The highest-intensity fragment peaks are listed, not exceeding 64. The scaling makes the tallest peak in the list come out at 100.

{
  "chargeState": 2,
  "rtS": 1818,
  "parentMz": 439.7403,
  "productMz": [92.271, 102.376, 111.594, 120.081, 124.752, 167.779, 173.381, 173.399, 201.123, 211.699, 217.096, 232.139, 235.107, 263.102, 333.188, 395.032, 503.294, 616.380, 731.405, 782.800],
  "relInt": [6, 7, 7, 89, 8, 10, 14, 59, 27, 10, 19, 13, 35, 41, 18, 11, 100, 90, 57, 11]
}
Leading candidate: FDLGITGR (0.99)
Mods: none
Formula: C39H63N11O12
Calculated mass: 877.4658 Da
Precursor mass error: +0.3 ppm
Share of listed intensity explained: 70%
Bond coverage: 5 of 7
Source protein: ATP phosphoribosyltransferase (hisG, A0A0D8FT84)
Location: 63-70
Taxon: Ferrimicrobium acidiphilum
Termini: one end was not made by the enzyme
Matched peaks: 120.081 [imm(F)] | 232.139 [y_2] | 235.107 [a_2] | 263.102 [b_2] | 333.188 [y_3] | 503.294 [y_5] | 616.380 [y_6] | 731.405 [y_7]

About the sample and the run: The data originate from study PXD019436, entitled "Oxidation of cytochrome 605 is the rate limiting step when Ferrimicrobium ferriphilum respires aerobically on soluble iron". The specimen is from Ferrimicrobium acidiphilum DSM 19497. The proteins were cleaved with trypsin. Acquisition: HCD on Orbitrap Fusion.